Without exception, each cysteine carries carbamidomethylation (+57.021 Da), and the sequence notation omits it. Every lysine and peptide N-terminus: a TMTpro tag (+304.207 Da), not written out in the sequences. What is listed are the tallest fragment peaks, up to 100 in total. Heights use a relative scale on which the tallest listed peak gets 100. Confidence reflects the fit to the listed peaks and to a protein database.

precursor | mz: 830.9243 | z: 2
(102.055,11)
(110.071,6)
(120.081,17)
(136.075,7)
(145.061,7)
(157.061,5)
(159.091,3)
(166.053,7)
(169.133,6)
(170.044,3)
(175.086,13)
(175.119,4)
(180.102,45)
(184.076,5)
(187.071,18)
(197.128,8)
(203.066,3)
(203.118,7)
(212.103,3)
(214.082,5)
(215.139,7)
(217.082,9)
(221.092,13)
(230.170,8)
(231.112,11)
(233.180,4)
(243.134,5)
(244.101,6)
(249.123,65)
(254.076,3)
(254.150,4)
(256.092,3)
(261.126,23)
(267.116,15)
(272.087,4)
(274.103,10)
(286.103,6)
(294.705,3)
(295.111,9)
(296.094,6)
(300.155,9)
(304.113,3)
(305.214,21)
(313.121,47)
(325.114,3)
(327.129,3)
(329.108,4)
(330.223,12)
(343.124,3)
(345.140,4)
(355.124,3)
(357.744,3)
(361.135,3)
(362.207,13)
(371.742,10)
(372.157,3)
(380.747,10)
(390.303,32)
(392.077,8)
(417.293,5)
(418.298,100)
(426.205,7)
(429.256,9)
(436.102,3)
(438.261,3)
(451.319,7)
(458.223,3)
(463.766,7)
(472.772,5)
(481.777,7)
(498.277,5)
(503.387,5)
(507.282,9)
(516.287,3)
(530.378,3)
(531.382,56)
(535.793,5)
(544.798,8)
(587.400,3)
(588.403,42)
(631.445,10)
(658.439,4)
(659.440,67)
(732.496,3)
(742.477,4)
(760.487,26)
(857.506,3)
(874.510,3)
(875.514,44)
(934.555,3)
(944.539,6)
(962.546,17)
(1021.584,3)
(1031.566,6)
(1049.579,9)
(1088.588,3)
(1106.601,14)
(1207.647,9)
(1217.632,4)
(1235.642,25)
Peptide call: IIGATDSSGELM(ox)F
Estimated confidence: firm, 99%
Formula: C66[13C]7H118N14[15N]2O25S
Explained intensity: 69%
Cleavages seen: 11 of 12
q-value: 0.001
Peptide ends: one end was not made by the enzyme
Order taken from the database: M12-F13
Peak identities: Imm-E = 102.055; Imm-F = 120.081; int. SG = 145.061; int. GE = 187.071; int. DS = 203.066; int. EL-28 = 215.139; int. TD = 217.082; int. EL = 243.134; y2-64 = 249.123; int. SGE-18 = 256.092; int. LM(ox) = 261.126; int. SGE = 274.103; int. TDS-18 = 286.103; y2-18 = 295.111; int. GEL = 300.155; int. TDS = 304.113; cleaved tag = 305.214; y2 = 313.121; int. GATD = 345.140; int. SSGE = 361.135; y3-64 = 362.207; a1 = 390.303; b1 = 418.298; y3 = 426.205; a2 = 503.387; b2 = 531.382; b3 = 588.403; a4 = 631.445; b4 = 659.440; a5 = 732.496; b5-18 = 742.477; b5 = 760.487; b6-18 = 857.506; b6 = 875.514; a7 = 934.555; b7-18 = 944.539; b7 = 962.546; a8 = 1021.584; b8-18 = 1031.566; b8 = 1049.579; b9-18 = 1088.588; b9 = 1106.601; a10 = 1207.647; b10-18 = 1217.632; b10 = 1235.642

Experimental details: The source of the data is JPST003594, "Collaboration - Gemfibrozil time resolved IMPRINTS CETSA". Sample source (organism): Homo sapiens. The sample: strain: PC3; fraction: 8. Proteolytic enzyme: trypsin. Mass spectrometer: Q Exactive. Fragmentation method: HCD.